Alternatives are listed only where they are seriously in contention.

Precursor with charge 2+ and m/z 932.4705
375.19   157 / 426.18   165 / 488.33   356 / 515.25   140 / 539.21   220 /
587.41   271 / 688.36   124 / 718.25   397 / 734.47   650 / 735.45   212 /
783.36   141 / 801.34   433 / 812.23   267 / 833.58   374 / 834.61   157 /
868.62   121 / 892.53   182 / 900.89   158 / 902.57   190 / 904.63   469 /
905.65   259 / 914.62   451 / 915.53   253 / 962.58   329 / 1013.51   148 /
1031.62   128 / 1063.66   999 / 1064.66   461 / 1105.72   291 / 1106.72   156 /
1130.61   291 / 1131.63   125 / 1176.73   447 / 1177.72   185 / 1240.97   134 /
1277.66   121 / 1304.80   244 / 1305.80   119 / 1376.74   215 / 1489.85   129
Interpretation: TEAEQQ(+0.98)ITEVFVLAER
Assignment confidence: low
Next best: TEAEQ(+0.98)QITEVFVLAER, low
Protein: Proliferation marker protein Ki-67 (MKI67, P46013)
Residues: 3099-3114
Taxon: Homo sapiens
Peak assignments (first sequence): {"y3+ +AER": 375.19, "y4+ +L": 488.33, "y5+ +V": 587.41, "y6+ +F": 734.47, "y7+ +V": 833.58, "y8+ +E": 962.58, "y9+ +T": 1063.66, "y10+ +I": 1176.73, "y11+ +Q(+0.98)": 1305.80, "b6+": 688.36, "b7+ +I": 801.34, "b8+ +T": 902.57, "b9+ +E": 1031.62, "b10+ +V": 1130.61, "b11+ +F": 1277.66, "b12+ +V": 1376.74, "b13+ +L": 1489.85, "b7-H2O+": 783.36, "b9-H2O+": 1013.51, "y6+ iso1": 735.45, "y7+ iso1": 834.61, "y9+ iso1": 1064.66, "b10+ iso1": 1131.63, "y10+ iso1": 1177.72}

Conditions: Taxonomy: Homo sapiens. Sample details: strain: HEK293T; material: cells; treatment: bait: MALAT1-targeting guide RNA; method: CARPID proximity labelling, LC-MS/MS. Protein cleavage by trypsin. Low-resolution MS/MS; allow 0.5 m/z on fragment masses.